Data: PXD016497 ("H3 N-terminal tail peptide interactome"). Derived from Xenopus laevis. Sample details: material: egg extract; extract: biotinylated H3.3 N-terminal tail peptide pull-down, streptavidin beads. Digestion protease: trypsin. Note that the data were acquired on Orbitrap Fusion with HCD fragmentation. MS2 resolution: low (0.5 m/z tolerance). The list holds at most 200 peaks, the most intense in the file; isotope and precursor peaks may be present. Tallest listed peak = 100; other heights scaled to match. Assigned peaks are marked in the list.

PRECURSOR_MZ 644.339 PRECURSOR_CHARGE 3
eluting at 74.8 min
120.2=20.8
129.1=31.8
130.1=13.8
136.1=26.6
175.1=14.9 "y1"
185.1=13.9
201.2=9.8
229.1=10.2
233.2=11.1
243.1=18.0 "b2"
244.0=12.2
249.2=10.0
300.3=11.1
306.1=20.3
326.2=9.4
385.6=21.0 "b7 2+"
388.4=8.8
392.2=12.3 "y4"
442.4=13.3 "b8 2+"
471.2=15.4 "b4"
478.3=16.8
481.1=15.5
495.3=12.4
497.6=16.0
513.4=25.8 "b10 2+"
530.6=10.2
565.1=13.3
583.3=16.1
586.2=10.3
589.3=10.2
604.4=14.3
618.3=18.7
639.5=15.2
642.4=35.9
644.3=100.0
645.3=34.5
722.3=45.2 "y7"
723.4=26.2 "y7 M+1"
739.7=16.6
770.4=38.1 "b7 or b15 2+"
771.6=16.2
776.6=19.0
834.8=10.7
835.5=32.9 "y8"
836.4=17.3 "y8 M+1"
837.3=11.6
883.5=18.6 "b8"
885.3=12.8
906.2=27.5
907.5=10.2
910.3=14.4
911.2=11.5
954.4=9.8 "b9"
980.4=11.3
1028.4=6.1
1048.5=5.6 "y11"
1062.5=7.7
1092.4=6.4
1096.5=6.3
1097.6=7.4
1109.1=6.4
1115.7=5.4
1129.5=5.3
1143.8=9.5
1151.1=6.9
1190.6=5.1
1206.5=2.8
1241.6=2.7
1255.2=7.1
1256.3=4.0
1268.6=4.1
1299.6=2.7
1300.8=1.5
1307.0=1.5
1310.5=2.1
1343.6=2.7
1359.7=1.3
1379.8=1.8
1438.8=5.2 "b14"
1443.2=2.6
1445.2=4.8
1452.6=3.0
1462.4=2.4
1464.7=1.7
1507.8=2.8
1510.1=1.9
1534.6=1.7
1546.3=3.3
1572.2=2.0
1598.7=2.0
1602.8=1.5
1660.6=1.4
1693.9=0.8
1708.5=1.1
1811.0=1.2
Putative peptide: NKEVIDALAAAITQTGGCR (prob. 99%)
PTMs: none
Chemical formula: C80H139N25O28S
Monoisotopic mass: 1929.9942 Da
Explained intensity: 27%
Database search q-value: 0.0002
Measured neutral mass: 1929.995 Da